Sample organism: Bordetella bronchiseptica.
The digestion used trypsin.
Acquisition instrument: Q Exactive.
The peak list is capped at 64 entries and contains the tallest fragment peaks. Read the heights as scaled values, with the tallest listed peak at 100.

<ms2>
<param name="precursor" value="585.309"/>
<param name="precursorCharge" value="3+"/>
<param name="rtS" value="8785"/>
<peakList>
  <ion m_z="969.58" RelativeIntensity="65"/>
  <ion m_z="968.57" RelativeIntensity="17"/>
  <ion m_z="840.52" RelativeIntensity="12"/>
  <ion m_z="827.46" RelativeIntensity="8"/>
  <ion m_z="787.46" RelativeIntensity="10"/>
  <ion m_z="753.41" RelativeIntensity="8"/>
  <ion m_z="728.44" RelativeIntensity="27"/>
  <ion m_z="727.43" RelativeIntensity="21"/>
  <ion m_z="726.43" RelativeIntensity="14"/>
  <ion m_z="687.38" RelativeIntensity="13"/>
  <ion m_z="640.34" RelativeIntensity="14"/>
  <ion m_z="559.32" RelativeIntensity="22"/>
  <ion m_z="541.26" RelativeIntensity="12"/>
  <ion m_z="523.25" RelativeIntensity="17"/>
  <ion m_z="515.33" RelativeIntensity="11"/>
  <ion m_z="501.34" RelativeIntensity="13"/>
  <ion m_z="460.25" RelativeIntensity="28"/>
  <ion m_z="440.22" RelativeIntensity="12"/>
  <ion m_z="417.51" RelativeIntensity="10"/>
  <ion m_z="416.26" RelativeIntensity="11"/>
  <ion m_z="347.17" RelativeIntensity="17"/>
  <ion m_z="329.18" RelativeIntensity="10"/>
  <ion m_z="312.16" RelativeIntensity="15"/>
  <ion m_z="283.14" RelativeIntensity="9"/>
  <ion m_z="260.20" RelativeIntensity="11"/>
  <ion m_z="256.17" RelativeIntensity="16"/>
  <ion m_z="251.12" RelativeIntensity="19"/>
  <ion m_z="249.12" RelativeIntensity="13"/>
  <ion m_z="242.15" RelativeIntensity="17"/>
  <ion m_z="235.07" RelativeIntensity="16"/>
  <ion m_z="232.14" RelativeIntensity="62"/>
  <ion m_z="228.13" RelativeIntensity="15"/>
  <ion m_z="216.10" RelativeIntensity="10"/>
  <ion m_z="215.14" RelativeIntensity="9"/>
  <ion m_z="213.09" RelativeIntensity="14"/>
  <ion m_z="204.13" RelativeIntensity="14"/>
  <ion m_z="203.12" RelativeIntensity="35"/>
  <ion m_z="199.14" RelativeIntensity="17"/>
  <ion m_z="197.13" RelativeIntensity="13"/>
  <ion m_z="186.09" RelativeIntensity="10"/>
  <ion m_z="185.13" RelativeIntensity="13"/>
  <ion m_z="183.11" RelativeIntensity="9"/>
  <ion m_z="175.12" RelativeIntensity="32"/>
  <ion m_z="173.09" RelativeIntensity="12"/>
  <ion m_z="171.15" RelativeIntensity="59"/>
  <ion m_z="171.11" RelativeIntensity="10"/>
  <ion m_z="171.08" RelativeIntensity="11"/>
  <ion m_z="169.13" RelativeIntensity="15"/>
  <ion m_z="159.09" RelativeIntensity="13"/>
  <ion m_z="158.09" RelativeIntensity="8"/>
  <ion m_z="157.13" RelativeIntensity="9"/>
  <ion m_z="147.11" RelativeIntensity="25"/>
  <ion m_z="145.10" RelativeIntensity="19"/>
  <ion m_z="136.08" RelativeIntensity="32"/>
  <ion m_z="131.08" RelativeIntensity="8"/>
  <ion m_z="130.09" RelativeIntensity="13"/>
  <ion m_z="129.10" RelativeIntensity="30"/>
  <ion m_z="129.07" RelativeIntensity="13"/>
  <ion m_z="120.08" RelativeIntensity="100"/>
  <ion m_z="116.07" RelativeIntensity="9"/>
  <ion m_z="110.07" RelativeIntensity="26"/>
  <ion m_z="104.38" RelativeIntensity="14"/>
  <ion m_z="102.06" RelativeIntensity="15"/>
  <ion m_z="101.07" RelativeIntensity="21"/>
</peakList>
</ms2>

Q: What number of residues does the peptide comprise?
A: Its length is 16 residues.

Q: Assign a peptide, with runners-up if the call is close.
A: PVDQTVLANEQVIDGR
Confidence in the match: confident, 99%

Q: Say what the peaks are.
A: 101.07 is immonium Q, 102.06 is immonium E, 158.09 is y1-17, 169.13 is a2, 175.12 is y1, 197.13 is b2, 232.14 is y2, 312.16 is b3, 329.18 is int. QTV, 347.17 is y3, 440.22 is b4, 460.25 is y4, 523.25 is b5-18, 541.26 is b5, 559.32 is y5, 640.34 is b6, 687.38 is y6, 753.41 is b7

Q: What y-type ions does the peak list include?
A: y1, y2, y3, y4, y5 and y6.